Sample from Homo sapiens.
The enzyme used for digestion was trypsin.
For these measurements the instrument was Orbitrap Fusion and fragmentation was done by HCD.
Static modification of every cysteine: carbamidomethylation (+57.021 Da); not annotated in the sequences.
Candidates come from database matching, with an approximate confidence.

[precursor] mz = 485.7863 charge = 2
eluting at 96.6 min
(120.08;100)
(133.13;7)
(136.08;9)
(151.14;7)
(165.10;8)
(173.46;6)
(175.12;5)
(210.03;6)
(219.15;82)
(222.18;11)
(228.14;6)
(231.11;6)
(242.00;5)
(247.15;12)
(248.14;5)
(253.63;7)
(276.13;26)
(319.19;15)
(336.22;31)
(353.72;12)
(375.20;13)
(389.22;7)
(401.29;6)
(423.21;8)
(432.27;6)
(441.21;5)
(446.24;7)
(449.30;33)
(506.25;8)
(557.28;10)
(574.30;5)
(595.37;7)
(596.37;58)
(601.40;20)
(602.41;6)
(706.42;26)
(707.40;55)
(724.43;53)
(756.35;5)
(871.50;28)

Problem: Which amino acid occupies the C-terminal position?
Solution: Lysine (K).

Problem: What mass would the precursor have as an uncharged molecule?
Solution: A neutral mass of 969.558 Da follows from (m/z − 1.00728) × 2.

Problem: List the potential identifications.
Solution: {"VFQFLNAK(+4.03)": "99%"}

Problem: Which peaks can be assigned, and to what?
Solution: 151.14 (y1), 222.18 (y2), 336.22 (y3), 449.30 (y4), 596.37 (y5), 724.43 (y6), 871.50 (y7), 247.15 (b2), 375.20 (b3), 133.13 (y1-H2O), 319.19 (y3-NH3), 432.27 (y4-NH3), 707.40 (y6-NH3), 219.15 (a2), 228.14 (internal-LN), 248.14 (internal-FQ-CO), 276.13 (internal-FQ), 389.22 (internal-QFL), 423.21 (internal-FQF), 446.24 (internal-FLNA), 120.08 (imm F)

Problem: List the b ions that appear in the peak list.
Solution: b2 and b3.

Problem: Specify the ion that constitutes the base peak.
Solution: What appears at m/z 120.08 is imm F, namely the immonium ion of phenylalanine.

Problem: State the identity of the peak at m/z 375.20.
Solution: The m/z 375.20 peak is b3, meaning the first 3 residues (VFQ), charge 1+.